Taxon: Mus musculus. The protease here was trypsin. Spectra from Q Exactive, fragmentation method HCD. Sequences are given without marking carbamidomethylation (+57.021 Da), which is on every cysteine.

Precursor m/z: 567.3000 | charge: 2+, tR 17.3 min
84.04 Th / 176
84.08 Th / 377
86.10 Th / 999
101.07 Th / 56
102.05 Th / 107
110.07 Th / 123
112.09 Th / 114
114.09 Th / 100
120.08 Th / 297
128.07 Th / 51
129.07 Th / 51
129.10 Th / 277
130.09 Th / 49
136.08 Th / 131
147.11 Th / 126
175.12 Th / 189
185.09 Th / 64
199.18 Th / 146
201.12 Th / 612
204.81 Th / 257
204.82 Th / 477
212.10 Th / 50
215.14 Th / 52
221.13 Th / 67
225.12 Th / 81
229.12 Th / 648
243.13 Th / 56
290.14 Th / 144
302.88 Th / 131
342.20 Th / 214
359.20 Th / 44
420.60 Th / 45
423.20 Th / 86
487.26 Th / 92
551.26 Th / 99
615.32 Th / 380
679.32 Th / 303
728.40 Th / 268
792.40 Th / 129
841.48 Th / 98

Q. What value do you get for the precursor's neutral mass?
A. In daltons, 1132.585, from (m/z − 1.00728) × 2.

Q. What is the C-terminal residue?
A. Arginine, R.

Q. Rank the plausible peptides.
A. DLLIQQTM(+15.99)R, probability 0.99

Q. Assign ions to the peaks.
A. 84.04 [immonium Q-NH3]; 86.10 [immonium L/I]; 101.07 [immonium Q]; 112.09 [immonium R-NH3]; 175.12 [y1]; 201.12 [a2]; 229.12 [b2]; 342.20 [b3]; 359.20 [y3-CH4SO]; 423.20 [y3]; 487.26 [y4-CH4SO]; 551.26 [y4]; 615.32 [y5-CH4SO]; 679.32 [y5]; 728.40 [y6-CH4SO]; 792.40 [y6]; 841.48 [y7-CH4SO]

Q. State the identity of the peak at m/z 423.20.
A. Assignment for m/z 423.20: y3, i.e. the last 3 residues (TMR), charge 1+.

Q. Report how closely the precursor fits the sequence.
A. We calculate m/z 567.3028, so the error is -4.9 ppm.

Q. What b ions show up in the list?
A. b2 and b3.

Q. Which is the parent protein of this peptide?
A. E3 ubiquitin-protein ligase UBR5 (Ubr5, Q80TP3), residues 2243 to 2251.